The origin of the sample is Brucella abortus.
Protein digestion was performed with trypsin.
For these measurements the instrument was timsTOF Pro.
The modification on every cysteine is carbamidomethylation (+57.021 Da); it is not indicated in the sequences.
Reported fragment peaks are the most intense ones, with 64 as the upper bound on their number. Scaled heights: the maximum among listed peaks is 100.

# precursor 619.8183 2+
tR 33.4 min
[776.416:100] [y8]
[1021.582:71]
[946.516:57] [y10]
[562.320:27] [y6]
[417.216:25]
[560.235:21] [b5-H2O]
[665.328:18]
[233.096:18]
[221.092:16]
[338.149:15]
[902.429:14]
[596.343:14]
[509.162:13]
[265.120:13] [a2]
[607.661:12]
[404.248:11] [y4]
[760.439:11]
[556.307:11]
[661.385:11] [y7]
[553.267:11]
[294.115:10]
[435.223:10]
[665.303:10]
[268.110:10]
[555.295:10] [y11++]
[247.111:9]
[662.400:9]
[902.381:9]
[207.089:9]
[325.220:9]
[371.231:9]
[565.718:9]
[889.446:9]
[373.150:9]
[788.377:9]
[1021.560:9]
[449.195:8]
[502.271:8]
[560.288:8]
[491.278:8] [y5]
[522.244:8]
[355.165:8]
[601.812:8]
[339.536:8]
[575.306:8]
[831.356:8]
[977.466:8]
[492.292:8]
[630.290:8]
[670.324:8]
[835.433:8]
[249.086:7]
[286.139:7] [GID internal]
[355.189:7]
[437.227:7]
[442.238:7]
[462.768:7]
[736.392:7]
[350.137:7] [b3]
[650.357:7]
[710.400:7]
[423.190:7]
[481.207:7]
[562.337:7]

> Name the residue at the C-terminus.
K, lysine.

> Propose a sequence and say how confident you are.
EYGIDVASISGK, probability 99%

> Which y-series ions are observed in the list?
y4, y5, y6, y7, y8, y10 and y11.

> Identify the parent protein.
DNA-binding transcriptional regulator NtrC (BruAb2_0082, Q57A01), residues 467 to 478.